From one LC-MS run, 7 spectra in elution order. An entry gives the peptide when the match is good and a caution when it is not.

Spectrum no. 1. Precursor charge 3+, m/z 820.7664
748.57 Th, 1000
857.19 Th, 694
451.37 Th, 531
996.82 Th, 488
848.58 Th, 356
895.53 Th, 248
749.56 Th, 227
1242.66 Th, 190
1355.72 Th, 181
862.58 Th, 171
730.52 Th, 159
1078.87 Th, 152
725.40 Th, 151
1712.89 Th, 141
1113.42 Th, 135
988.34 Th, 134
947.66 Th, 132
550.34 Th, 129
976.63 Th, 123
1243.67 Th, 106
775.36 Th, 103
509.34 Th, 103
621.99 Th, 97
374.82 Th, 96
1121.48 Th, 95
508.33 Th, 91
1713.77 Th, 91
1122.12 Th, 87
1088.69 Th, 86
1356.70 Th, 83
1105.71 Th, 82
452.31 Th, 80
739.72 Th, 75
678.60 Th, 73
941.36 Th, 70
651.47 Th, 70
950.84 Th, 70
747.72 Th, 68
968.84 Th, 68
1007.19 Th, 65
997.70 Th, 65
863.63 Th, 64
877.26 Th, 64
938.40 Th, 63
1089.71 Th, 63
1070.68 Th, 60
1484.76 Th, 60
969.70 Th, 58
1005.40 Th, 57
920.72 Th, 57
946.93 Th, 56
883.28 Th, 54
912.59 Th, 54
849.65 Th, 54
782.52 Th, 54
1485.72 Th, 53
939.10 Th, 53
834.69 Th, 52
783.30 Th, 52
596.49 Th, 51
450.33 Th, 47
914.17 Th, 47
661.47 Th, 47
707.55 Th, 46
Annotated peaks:
m/z 451.37: y1 +K[iTRAQ8plex]
m/z 550.34: y2 +V
m/z 651.47: y3 +T
m/z 748.57: y4 +P
m/z 374.82: y4²⁺
m/z 862.58: y5 +N
m/z 976.63: y6 +N
m/z 1105.71: y7 +E
m/z 509.34: b2 +[iTRAQ8plex]-GF
m/z 596.49: b3 +S
m/z 725.40: b4 +E
m/z 782.52: b5 +G
m/z 895.53: b6 +L
m/z 1242.66: b8 +W[Dioxidation]E
m/z 621.99: b8²⁺
m/z 1355.72: b9 +I
m/z 678.60: b9²⁺
m/z 1484.76: b10 +E
m/z 1712.89: b12 +NN
m/z 857.19: b12²⁺
m/z 730.52: y4-H2O
m/z 1088.69: y7-NH3
m/z 946.93: b14-H2O²⁺
m/z 996.82: b15-H2O²⁺
m/z 452.31: y1 isotope
m/z 749.56: y4 isotope
m/z 863.63: y5 isotope
m/z 1089.71: y7-NH3 isotope
m/z 1243.67: b8 isotope
m/z 1356.70: b9 isotope
m/z 1485.72: b10 isotope
m/z 1713.77: b12 isotope
Call: [iTRAQ8plex]-GFSEGLW[Dioxidation]EIENNPTVK[iTRAQ8plex] (0.90)

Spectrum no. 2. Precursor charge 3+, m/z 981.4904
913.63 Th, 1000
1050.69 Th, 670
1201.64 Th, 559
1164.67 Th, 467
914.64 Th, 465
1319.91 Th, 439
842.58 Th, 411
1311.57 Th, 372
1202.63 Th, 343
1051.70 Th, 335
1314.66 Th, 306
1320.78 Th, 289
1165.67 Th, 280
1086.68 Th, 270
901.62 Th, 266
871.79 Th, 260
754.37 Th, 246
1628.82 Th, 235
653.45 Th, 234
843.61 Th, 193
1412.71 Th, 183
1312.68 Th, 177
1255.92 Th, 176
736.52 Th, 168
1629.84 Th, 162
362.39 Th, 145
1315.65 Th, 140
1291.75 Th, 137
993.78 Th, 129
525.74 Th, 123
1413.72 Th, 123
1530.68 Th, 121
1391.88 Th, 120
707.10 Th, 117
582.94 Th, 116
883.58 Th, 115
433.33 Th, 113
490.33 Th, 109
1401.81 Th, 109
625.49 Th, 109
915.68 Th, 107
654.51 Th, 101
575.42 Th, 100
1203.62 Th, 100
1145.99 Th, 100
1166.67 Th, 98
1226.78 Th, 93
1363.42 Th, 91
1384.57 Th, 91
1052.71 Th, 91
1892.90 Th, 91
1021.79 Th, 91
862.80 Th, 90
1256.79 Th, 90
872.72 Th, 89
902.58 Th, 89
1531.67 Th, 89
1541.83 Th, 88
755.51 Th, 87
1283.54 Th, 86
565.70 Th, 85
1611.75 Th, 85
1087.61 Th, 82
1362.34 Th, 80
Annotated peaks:
m/z 575.42: y5
m/z 842.58: y8 +N[Ammonia-loss]GL
m/z 913.63: y9 +A
m/z 1050.69: y10 +H
m/z 525.74: y10²⁺
m/z 1164.67: y11 +N
m/z 582.94: y11²⁺
m/z 1311.57: y12 +F
m/z 1412.71: y13 +T
m/z 707.10: y13²⁺
m/z 1541.83: y14 +E
m/z 1628.82: y15 +S
m/z 871.79: y16²⁺ +I
m/z 1021.79: y19²⁺ +GQD
m/z 1145.99: y21²⁺ +TF
m/z 1255.92: y23²⁺ +GY
m/z 362.39: b1 +[iTRAQ8plex]-G
m/z 433.33: b2 +A
m/z 490.33: b3 +G
m/z 653.45: b4 +Y
m/z 754.37: b5 +T
m/z 901.62: b6 +F
m/z 1086.68: b8 +GQ
m/z 1201.64: b9 +D
m/z 1314.66: b10 +I
m/z 1401.81: b11 +S
m/z 1530.68: b12 +E
m/z 1892.90: b15 +TFN
m/z 736.52: b5-H2O
m/z 883.58: b6-H2O
m/z 625.49: a4
m/z 1384.57: b24²⁺ or b11-NH3
m/z 654.51: b4 isotope
m/z 755.51: b5 isotope
m/z 843.61: y8 isotope
m/z 902.58: b6 isotope
m/z 914.64: y9 isotope
m/z 1051.70: y10 isotope
m/z 1087.61: b8 isotope
m/z 1165.67: y11 isotope
m/z 1202.63: b9 isotope
m/z 1312.68: y12 isotope
m/z 1315.65: b10 isotope
m/z 1413.72: y13 isotope
m/z 1531.67: b12 isotope
m/z 1629.84: y15 isotope
Call: [iTRAQ8plex]-GAGYTFGQDISETFNHAN[Ammonia-loss]GLTLVSR (0.70)

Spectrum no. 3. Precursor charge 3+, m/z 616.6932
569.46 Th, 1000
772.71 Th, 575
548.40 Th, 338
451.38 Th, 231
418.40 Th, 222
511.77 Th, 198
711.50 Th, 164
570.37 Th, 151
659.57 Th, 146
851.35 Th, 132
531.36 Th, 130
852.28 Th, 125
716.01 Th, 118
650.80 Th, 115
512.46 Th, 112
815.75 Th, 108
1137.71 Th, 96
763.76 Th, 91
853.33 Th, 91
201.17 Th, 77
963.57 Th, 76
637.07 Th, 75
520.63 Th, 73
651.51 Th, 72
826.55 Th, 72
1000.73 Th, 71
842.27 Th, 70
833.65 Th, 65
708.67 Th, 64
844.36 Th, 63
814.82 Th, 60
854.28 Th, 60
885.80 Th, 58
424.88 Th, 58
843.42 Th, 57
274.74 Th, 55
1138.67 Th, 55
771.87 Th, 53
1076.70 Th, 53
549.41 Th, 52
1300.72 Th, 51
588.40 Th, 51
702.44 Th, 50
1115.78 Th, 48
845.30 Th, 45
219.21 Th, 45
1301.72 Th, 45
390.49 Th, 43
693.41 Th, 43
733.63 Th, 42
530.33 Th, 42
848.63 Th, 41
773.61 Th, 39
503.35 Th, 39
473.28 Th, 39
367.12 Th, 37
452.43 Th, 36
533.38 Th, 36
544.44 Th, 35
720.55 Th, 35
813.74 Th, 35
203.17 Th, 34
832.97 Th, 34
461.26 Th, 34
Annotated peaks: nothing assigned
Call: unassigned

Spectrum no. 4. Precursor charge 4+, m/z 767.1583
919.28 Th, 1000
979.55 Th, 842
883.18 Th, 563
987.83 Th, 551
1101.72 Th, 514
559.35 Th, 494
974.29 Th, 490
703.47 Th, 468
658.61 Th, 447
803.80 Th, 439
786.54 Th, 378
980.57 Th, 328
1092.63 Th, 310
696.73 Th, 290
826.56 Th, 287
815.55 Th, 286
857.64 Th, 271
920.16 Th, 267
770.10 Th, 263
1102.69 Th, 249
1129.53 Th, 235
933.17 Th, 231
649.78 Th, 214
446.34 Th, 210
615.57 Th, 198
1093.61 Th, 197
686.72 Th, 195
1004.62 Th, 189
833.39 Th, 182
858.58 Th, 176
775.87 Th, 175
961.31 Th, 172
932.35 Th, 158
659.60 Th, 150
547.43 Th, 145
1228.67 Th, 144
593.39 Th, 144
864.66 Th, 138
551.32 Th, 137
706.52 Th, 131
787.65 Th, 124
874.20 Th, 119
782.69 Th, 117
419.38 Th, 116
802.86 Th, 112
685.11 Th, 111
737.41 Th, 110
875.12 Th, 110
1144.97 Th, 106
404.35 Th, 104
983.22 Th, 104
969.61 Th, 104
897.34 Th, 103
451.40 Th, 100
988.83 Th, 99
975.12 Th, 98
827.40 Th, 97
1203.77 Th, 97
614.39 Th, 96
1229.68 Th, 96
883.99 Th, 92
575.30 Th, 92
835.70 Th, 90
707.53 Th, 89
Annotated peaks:
m/z 446.34: y4
m/z 559.35: y5 +L
m/z 658.61: y6 +V
m/z 786.54: y7 +Q
m/z 857.64: y8 +A
m/z 1004.62: y9 +F
m/z 1101.72: y10 +P
m/z 919.28: y17²⁺
m/z 987.83: y18²⁺ +H
m/z 419.38: b1 +[iTRAQ8plex]-N
m/z 593.39: b3 +SS
m/z 706.52: b4 +I
m/z 864.66: b6 +AS
m/z 979.55: b7 +D
m/z 1092.63: b8 +I
m/z 615.57: b9²⁺ +H
m/z 770.10: b12²⁺ +GDD[Cation:Na]
m/z 826.56: b13²⁺ +L
m/z 883.18: b14²⁺ +I
m/z 983.22: b16²⁺ +VT
m/z 974.29: b16-H2O²⁺
m/z 659.60: y6 isotope
m/z 787.65: y7 isotope
m/z 858.58: y8 isotope
m/z 980.57: b7 isotope
m/z 1093.61: b8 isotope
m/z 1102.69: y10 isotope
Call: [iTRAQ8plex]-NSSIASDIHGDDLIVTPFAQVLASLR with a sodium ion in place of a proton (+21.982 Da); the site is not settled (0.90)

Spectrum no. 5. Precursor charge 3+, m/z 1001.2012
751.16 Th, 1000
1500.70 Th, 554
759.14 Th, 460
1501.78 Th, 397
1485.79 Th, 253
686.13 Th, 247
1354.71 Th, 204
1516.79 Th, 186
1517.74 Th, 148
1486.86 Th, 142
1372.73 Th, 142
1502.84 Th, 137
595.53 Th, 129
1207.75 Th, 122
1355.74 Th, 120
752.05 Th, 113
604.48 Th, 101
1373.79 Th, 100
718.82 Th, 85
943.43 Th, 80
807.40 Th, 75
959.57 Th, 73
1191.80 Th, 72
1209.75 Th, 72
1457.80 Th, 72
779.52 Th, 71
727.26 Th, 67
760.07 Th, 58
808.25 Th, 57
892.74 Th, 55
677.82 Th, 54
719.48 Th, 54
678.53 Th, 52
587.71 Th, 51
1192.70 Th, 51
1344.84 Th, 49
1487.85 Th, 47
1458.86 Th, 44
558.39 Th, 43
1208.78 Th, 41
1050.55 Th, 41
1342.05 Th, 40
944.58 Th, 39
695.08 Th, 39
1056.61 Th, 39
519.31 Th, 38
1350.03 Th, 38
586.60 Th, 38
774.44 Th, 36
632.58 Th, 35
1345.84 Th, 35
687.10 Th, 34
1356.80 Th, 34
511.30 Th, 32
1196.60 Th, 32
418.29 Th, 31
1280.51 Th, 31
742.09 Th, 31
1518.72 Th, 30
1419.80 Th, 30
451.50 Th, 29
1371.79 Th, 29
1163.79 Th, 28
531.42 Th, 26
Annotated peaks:
m/z 451.50: y1 +K[iTRAQ8plex]
m/z 959.57: y5
m/z 1419.80: y9
m/z 1516.79: y10 +P
m/z 759.14: y10²⁺
m/z 418.29: b1 +[iTRAQ8plex]-I
m/z 531.42: b2 +L
m/z 632.58: b3 +T
m/z 779.52: b4 +F
m/z 892.74: b5 +L
m/z 1209.75: b8 +EST
m/z 1372.73: b9 +Y
m/z 1485.79: b10 +I
m/z 1191.80: b8-H2O
m/z 1354.71: b9-H2O
m/z 604.48: a3
m/z 1192.70: b8-H2O isotope
m/z 1355.74: b9-H2O isotope
m/z 1373.79: b9 isotope
m/z 1486.86: b10 isotope
m/z 1517.74: y10 isotope
Call: [iTRAQ8plex]-ILTFLESTYIPPSYISEM[Dioxidation]EK[iTRAQ8plex] (0.85)

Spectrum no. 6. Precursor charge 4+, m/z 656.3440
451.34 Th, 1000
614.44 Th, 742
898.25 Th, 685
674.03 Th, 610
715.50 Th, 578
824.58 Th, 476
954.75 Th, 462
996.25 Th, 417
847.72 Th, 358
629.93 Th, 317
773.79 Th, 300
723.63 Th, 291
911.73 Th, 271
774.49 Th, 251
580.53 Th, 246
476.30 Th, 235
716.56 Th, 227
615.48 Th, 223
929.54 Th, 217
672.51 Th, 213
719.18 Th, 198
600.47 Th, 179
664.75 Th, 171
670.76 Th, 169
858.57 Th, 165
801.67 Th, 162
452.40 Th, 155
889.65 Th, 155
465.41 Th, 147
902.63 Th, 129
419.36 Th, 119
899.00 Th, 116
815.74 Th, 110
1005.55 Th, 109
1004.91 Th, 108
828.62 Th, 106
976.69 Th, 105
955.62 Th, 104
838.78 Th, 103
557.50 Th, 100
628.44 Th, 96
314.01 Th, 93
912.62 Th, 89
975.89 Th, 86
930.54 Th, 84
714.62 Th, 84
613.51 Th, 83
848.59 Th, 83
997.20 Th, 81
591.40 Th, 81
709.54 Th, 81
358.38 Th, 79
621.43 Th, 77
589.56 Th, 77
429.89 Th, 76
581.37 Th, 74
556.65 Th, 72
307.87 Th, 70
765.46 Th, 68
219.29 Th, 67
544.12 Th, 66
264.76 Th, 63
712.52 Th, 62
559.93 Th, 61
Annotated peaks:
m/z 451.34: y1 +K[iTRAQ8plex]
m/z 614.44: y2 +Y
m/z 307.87: y2²⁺
m/z 715.50: y3 +T
m/z 358.38: y3²⁺
m/z 828.62: y4 +L
m/z 600.47: y7²⁺ +SD[Cation:Na]F
m/z 674.03: y8²⁺ +F
m/z 723.63: y9²⁺ +V
m/z 847.72: y11²⁺ +FT
m/z 911.73: y13²⁺ +GA
m/z 419.36: b1 +[iTRAQ8plex]-N
m/z 476.30: b2 +G
m/z 672.51: b4 +PV
m/z 858.57: b6 +EG
m/z 429.89: b6²⁺
m/z 929.54: b7 +A
m/z 589.56: b9²⁺ +FT
m/z 712.52: b11²⁺ +VF
m/z 824.58: b13²⁺ +SD[Cation:Na]
m/z 898.25: b14²⁺ +F
m/z 954.75: b15²⁺ +L
m/z 714.62: y9-H2O²⁺
m/z 902.63: y13-H2O²⁺
m/z 580.53: b9-H2O²⁺
m/z 629.93: b10-H2O²⁺
m/z 996.25: b16-H2O²⁺
m/z 452.40: y1 isotope
m/z 615.48: y2 isotope
m/z 716.56: y3 isotope
m/z 930.54: b7 isotope
Call: [iTRAQ8plex]-NGPVEGAFTVFSDFLTYK[iTRAQ8plex] plus a sodium ion in place of a proton (+21.982 Da), site not determined (0.90)

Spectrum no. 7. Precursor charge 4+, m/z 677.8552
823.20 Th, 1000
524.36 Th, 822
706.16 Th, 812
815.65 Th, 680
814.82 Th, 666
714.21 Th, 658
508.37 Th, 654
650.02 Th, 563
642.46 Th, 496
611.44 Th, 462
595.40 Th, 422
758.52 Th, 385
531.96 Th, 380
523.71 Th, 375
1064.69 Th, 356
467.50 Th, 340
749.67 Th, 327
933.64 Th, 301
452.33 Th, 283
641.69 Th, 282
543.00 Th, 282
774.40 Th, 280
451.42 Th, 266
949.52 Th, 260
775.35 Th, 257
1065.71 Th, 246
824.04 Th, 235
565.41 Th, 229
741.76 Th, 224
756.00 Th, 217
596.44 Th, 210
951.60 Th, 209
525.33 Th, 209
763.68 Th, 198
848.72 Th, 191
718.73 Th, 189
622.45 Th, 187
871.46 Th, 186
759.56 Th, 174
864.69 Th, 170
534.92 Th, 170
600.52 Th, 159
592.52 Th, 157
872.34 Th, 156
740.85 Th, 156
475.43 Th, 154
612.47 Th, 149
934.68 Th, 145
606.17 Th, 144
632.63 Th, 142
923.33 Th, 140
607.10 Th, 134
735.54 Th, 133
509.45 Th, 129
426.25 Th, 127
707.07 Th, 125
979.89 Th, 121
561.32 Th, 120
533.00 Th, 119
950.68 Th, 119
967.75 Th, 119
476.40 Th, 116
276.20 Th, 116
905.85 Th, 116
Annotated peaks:
m/z 451.42: y1 +K[iTRAQ8plex]
m/z 508.37: y2 +G
m/z 595.40: y3 +S
m/z 758.52: y4 +Y
m/z 543.00: y6²⁺ +YM[Dioxidation]
m/z 600.52: y7²⁺ +D
m/z 650.02: y8²⁺ +V
m/z 749.67: y10²⁺ +QA
m/z 823.20: y11²⁺ +F
m/z 923.33: y13²⁺ +SI
m/z 452.33: b1 +[iTRAQ8plex]-F
m/z 565.41: b2 +I
m/z 622.45: b3 +G
m/z 735.54: b4 +L
m/z 864.69: b5 +E
m/z 951.60: b6 +S
m/z 1064.69: b7 +I
m/z 706.16: b10²⁺ +FQA
m/z 509.45: y2 isotope
m/z 596.44: y3 isotope
m/z 759.56: y4 isotope
m/z 1065.71: b7 isotope
Call: [iTRAQ8plex]-FIGLESIFQAVDYM[Dioxidation]YSGK[iTRAQ8plex] (0.85)

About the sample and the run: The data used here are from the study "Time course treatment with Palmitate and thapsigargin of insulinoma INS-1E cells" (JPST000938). Sample: Rattus rattus. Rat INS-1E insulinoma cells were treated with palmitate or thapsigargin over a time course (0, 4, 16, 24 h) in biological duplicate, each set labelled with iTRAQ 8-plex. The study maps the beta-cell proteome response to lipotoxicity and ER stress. Conditions of this sample: material: INS-1E insulinoma cells; strain: INS-1E. The proteins underwent trypsin digestion. How were the spectra acquired? On LTQ Orbitrap Velos, using CID. Expect fragment mass errors of up to 0.5 m/z.